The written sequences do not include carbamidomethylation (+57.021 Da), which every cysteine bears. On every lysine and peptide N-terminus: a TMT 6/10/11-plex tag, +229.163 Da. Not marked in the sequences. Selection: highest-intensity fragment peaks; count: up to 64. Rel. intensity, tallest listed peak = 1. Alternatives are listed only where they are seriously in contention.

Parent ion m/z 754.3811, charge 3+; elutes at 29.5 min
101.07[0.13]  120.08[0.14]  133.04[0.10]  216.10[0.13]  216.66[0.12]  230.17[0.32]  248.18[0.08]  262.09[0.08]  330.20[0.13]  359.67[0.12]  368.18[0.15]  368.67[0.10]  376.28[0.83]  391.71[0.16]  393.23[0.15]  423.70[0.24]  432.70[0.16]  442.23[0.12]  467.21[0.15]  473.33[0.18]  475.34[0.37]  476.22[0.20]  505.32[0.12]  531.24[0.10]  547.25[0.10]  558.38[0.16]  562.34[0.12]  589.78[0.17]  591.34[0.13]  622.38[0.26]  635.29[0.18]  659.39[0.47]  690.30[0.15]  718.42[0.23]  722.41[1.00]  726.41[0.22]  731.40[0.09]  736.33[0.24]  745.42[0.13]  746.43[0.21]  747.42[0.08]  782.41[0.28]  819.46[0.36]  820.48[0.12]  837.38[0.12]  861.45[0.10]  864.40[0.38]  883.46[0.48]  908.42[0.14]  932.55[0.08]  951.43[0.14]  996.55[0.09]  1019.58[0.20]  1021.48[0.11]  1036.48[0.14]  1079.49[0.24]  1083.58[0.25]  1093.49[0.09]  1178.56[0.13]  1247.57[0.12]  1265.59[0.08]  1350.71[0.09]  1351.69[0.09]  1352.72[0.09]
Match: EEM[Oxidation]TQSQVSITCM[Oxidation]VK 99%
Modifications: oxidation on M3 and oxidation on M13
Elemental formula: C87[13C]8H163N21[15N]2O33S3
Error: +2.6 ppm
Share of listed intensity explained: 47%
Bond coverage: 12 of 14
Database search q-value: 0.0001
Ions assigned:
mz,ion
101.07,imm Q
133.04,imm C(cam)
230.17,whole tag
376.28,y1
391.71,y4^2
442.23,y5^2
475.34,y2
558.38,y3-CH4SO
622.38,y3
635.29,b3
736.33,b4
782.41,y4
819.46,y5-CH4SO
864.40,b5
883.46,y5
932.55,y6-CH4SO
951.43,b6
996.55,y6
1019.58,y7-CH4SO
1079.49,b7
1083.58,y7
1178.56,b8
1247.57,b9-H2O
1265.59,b9
Probably mixed in: SMCQTAQGFCDSPGEK/3 at m/z 754.35, with y2 505.32, y3 562.34, y4 659.39, y5 746.43, b5 837.38, y6 861.45, b6 908.42, y7 1021.48, b7 1036.48, b8 1093.49

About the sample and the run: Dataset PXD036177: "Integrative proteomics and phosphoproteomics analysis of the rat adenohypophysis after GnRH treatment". Species of origin: Rattus norvegicus. Experimental condition: material: adenohypophysis; multiplexed conditions: negative control and GnRH (gonadorelin) treated. The enzyme used for digestion was trypsin. The measurements used Q Exactive HF as the mass spectrometer and HCD for fragmentation.